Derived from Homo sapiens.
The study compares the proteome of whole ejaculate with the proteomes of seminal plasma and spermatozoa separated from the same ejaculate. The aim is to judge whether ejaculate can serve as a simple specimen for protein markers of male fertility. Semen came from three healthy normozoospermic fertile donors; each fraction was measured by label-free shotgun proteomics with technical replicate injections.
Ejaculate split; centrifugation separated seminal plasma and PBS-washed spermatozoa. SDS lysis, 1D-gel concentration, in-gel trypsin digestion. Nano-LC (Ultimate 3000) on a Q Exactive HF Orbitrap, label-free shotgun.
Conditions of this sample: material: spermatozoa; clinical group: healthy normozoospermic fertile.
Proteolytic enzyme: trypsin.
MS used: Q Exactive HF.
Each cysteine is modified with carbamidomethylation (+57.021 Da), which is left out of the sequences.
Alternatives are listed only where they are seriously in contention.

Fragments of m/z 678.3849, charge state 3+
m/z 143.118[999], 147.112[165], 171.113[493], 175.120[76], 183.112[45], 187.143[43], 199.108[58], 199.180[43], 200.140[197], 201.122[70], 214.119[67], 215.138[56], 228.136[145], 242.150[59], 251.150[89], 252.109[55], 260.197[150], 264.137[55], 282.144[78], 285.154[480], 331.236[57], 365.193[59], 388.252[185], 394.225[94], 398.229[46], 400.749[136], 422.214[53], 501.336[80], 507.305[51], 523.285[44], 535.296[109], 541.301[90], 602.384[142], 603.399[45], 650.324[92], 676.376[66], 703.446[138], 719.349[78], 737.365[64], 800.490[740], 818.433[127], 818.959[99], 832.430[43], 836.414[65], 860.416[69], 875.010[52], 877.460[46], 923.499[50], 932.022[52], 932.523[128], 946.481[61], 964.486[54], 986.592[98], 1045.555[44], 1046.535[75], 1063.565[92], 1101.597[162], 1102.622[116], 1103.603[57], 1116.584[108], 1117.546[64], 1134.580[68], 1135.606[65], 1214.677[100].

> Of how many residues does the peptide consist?
20 residues.

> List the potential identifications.
AVNLGLNHLDSVPTTLGALK
Confidence: 0.99

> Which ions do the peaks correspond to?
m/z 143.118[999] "a2", 147.112[165] "y1", 171.113[493] "b2", 175.120[76] "n/a", 183.112[45] "n/a", 187.143[43] "int TL-CO", 199.108[58] "int PT", 199.180[43] "n/a", 200.140[197] "n/a", 201.122[70] "n/a", 214.119[67] "int VN", 215.138[56] "int TL", 228.136[145] "n/a", 242.150[59] "int LGA", 251.150[89] "int HL", 252.109[55] "int NH", 260.197[150] "y2", 264.137[55] "n/a", 282.144[78] "n/a", 285.154[480] "b3", 331.236[57] "y3", 365.193[59] "int LNH", 388.252[185] "y4", 394.225[94] "n/a", 398.229[46] "n/a", 400.749[136] "y8++", 422.214[53] "int GLNH", 501.336[80] "y5", 507.305[51] "n/a", 523.285[44] "n/a", 535.296[109] "n/a", 541.301[90] "n/a", 602.384[142] "y6", 603.399[45] "n/a", 650.324[92] "n/a", 676.376[66] "y13++", 703.446[138] "y7", 719.349[78] "n/a", 737.365[64] "n/a", 800.490[740] "y8", 818.433[127] "n/a", 818.959[99] "n/a", 832.430[43] "n/a", 836.414[65] "n/a", 860.416[69] "n/a", 875.010[52] "y17++", 877.460[46] "n/a", 923.499[50] "y18-NH3++", 932.022[52] "y18++", 932.523[128] "b9", 946.481[61] "n/a", 964.486[54] "n/a", 986.592[98] "y10", 1045.555[44] "n/a", 1046.535[75] "n/a", 1063.565[92] "n/a", 1101.597[162] "y11", 1102.622[116] "n/a", 1103.603[57] "n/a", 1116.584[108] "b11-H2O", 1117.546[64] "b11-NH3", 1134.580[68] "b11", 1135.606[65] "n/a", 1214.677[100] "y12".

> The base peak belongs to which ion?
The signal at m/z 143.118 is annotated a2: the first 2 residues (AV), charge 1+, minus CO.

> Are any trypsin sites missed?
It has none.

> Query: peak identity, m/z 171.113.
m/z 171.113: b2, the first 2 residues (AV), charge 1+.

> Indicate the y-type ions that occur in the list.
y1, y2, y3, y4, y5, y6, y7, y8, y10, y11, y12, y13, y17 and y18.